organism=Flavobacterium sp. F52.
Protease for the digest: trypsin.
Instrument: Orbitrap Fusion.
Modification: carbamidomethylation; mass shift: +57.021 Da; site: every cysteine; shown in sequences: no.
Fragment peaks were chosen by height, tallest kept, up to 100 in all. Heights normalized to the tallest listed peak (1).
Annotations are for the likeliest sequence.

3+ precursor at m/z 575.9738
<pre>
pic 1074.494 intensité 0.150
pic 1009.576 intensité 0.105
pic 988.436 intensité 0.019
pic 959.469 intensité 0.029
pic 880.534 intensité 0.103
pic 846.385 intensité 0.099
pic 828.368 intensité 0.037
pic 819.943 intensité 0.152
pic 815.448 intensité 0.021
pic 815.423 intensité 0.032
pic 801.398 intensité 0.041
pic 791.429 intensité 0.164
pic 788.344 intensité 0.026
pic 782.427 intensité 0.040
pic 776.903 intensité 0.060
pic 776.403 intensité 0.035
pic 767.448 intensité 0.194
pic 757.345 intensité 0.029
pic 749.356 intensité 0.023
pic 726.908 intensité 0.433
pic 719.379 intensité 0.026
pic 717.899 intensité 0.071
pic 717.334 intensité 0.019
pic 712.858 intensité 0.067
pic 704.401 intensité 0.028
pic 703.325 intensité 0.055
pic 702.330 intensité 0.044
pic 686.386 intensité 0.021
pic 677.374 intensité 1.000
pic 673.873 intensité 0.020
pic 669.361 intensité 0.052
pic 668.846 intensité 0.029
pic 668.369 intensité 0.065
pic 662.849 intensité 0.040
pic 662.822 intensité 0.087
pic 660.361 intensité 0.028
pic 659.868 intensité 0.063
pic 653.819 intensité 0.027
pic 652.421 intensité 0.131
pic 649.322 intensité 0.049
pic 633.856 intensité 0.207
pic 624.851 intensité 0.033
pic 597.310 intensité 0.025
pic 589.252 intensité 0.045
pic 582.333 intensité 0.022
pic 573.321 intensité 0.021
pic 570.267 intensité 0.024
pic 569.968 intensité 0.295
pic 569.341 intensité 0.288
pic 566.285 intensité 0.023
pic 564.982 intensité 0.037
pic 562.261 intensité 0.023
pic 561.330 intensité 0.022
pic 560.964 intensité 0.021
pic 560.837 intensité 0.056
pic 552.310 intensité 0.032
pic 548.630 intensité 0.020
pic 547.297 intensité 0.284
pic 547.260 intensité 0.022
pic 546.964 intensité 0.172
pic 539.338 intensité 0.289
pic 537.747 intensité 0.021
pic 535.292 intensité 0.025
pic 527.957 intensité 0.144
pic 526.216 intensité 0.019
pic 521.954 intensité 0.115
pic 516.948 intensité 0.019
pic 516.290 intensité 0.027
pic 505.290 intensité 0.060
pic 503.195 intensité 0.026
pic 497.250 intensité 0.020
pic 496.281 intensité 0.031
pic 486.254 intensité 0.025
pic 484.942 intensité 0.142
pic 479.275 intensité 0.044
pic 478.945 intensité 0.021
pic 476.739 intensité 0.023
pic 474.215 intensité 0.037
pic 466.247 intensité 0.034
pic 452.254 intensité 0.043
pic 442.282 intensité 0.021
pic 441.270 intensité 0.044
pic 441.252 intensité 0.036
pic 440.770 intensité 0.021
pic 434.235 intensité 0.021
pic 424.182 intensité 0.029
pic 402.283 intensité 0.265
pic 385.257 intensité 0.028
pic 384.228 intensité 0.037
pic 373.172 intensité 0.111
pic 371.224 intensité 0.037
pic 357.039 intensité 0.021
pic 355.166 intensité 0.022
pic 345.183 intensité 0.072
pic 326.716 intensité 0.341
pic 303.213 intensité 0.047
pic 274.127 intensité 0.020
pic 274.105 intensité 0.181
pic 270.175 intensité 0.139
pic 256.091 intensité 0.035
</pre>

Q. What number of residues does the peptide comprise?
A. 15 residues.

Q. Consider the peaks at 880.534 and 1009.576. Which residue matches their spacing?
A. Gap: 129.042 | Match: glutamate (E) | Residue mass: 129.043

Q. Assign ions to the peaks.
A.
- 256.09: b3-18
- 270.18: y4^2+
- 274.11: b3
- 303.21: y2
- 326.72: y5^2+
- 355.17: b4-18
- 373.17: b4
- 384.23: y6^2+
- 385.26: y3-17
- 402.28: y3
- 440.77: y7^2+
- 474.22: internal-SEKE
- 484.94: y12^3+
- 486.25: internal-KEID
- 496.28: y8-18^2+
- 505.29: y8^2+
- 527.96: y13^3+
- 537.75: b10^2+
- 539.34: y4
- 546.96: y14^3+
- 547.30: y14^3+ isotope
- 560.84: y9-17^2+
- 569.34: y9^2+
- 569.97: p-18^3+
- 589.25: b6
- 624.85: y10-18^2+
- 633.86: y10^2+
- 652.42: y5
- 653.82: b12-18^2+
- 662.82: b12^2+
- 668.37: y11-18^2+
- 677.37: y11^2+
- 717.33: b7
- 717.90: y12-18^2+
- 726.91: y12^2+
- 767.45: y6
- 776.40: b14^2+
- 776.90: b14^2+ isotope
- 782.43: y13-18^2+
- 791.43: y13^2+
- 819.94: y14^2+
- 828.37: b8-18
- 846.39: b8
- 880.53: y7
- 959.47: b9
- 1009.58: y8
- 1074.49: b10

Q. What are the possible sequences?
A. SGEVSEKEIDLHVKR [firm]